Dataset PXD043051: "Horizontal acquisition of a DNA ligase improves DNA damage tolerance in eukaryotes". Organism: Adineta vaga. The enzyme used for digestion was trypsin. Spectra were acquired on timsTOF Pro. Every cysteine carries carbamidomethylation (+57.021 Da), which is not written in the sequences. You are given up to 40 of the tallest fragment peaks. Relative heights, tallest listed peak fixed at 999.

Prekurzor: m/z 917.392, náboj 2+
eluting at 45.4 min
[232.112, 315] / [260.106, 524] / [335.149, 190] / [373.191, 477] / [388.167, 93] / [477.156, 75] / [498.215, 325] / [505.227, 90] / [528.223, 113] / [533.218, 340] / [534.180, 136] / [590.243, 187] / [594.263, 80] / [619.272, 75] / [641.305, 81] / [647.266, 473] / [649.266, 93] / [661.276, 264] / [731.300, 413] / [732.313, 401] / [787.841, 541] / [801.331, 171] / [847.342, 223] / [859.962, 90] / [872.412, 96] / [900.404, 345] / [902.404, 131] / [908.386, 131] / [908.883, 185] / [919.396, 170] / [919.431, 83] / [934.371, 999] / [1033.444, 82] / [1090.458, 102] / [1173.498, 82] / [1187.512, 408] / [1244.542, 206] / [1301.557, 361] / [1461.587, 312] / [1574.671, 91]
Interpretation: CVICGGPGVSDAYYCR (0.99)
Formula: C76H116N22O25S3
Calculated mass: 1832.7644 Da
Matched intensity: 90%
Cleavages seen: 13 of 15
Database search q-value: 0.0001
Neutral mass: 1832.769 Da
Residues whose order the peaks leave open: C1-V2, C15-R16
Peak assignments: 934.371 = y7 | 787.841 = y14^2 | 260.106 = b2 | 373.191 = b3 | 647.266 = b6 | 731.300 = y13^2 | 1187.512 = y10 | 732.313 = y5 | 1301.557 = y12 | 900.404 = b9 | 533.218 = b4 | 498.215 = y3 | 232.112 = a2 | 1461.587 = y13 | 661.276 = y4 | 847.342 = y6 | 1244.542 = y11 | 335.149 = y2 | 590.243 = b5 | 908.883 = precursor-NH3^2 | 801.331 = b8 | 908.386 = precursor-H2O^2 | 1090.458 = y9 | 872.412 = a9 | 388.167 = int(ICGG) | 1574.671 = y14 | 505.227 = a4 | 1173.498 = b12 | 1033.444 = y8 | 594.263 = y10^2 | 619.272 = a6